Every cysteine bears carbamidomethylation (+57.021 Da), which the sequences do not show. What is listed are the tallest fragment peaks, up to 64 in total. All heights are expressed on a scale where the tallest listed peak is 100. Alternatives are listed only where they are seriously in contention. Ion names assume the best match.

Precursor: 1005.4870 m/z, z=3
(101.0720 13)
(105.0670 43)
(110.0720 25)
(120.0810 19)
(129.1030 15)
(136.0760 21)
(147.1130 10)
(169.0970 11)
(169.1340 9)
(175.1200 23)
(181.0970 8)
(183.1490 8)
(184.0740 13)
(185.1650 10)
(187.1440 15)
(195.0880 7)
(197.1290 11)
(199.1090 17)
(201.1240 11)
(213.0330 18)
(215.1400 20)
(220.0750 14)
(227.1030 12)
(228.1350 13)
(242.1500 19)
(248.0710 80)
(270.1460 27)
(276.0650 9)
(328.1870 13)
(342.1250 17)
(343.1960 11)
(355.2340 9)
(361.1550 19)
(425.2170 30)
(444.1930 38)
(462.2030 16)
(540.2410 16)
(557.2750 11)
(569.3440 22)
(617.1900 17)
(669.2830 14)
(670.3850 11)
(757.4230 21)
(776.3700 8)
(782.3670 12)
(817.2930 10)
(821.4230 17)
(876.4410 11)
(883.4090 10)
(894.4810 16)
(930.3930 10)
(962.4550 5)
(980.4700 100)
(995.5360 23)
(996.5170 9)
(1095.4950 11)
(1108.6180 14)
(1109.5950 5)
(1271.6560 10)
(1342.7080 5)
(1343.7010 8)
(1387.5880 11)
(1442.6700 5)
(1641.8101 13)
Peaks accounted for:
175.1200 y1
425.2170 y3
540.2410 y4
669.2830 y5
782.3670 y6
883.4090 y7
980.4700 y8
1095.4950 y9
1387.5880 y11
248.0710 b2
361.1550 b3
462.2030 b4
962.4550 y8-H2O
444.1930 b4-H2O
557.2750 b5-H2O
220.0750 a2
181.0970 PT-H2O internal
187.1440 LT-CO internal
195.0880 GH internal
197.1290 LT-H2O internal
199.1090 PT internal
215.1400 LT internal
242.1500 IQ internal
343.1960 TIQ internal
355.2340 IQL internal
101.0720 immonium Q
110.0720 immonium H
120.0810 immonium F
136.0760 immonium Y
Best match: SCLTIQLIQGHFLDEYDPTIEDSYR with an M+1 precursor
Estimated confidence: 0.90
Also possible: none in contention
PTMs: only the fixed ones
Formula: C133H201N33O45S
Theoretical neutral mass: 3012.4175 Da
Intensity explained: 56%
Bond coverage: 12 of 24

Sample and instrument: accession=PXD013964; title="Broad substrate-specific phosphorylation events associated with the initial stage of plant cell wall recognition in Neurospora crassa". organism=Neurospora crassa. Recorded for this sample: strain: FGSC 2489; genotype: wild type; medium: Vogel's salts, pre-grown on 2% sucrose; treatment: cellobiose; dose: 0.5%; time: 2 minute. Protein cleavage by trypsin. The experiment used Q Exactive as its mass spectrometer.